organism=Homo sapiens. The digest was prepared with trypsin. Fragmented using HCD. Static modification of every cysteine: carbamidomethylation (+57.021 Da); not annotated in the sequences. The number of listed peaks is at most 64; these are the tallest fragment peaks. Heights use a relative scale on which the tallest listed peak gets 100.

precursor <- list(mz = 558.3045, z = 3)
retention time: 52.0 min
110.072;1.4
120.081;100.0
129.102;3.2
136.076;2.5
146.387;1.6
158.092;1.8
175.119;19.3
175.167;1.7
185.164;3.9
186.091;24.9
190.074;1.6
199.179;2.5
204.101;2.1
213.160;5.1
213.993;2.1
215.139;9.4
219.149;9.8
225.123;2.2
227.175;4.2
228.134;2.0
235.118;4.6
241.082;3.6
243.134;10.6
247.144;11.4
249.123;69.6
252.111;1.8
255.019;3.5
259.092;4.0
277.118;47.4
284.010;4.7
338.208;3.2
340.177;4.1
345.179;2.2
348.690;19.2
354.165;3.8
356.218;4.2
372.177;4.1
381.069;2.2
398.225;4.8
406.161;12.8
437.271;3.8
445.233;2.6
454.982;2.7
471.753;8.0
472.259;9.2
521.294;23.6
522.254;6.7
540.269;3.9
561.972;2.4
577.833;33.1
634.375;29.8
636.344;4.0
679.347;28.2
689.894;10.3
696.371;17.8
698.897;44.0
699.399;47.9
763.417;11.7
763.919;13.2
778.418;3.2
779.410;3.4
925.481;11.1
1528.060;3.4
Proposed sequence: FEELLVFVPHMRR - 99%
Formula: C78H121N21O18S
Theoretical neutral mass: 1671.8919 Da
Explained intensity: 87%
Explained peaks: 110.07 = Imm-H, 120.08 = Imm-F, 158.09 = y1-NH3, 175.12 = y1, 185.16 = internal LV-CO, 199.18 = internal LL-CO, 213.16 = internal LV, 215.14 = internal EL-CO, 219.15 = internal VF-CO, 225.12 = internal EL-H2O, 227.18 = internal LL, 235.12 = internal PH, 241.08 = internal EE-H2O, 243.13 = internal EL, 247.14 = internal VF, 249.12 = a2, 259.09 = internal EE, 277.12 = b2, 338.21 = internal ELL-H2O, 340.18 = y5-NH3^2, 348.69 = y5^2, 354.17 = internal EEL-H2O, 356.22 = internal ELL, 372.18 = internal EEL, 398.23 = y6^2, 406.16 = b3, 445.23 = y3-NH3, 471.75 = y7^2, 521.29 = y8^2, 577.83 = y9^2, 634.38 = y10^2, 679.35 = y5-NH3, 689.89 = y11-H2O^2, 696.37 = y5, 698.90 = y11^2, 699.40 = y11^2 iso1, 763.42 = y12^2, 763.92 = y12^2 iso1, 778.42 = y6-NH3, 925.48 = y7-NH3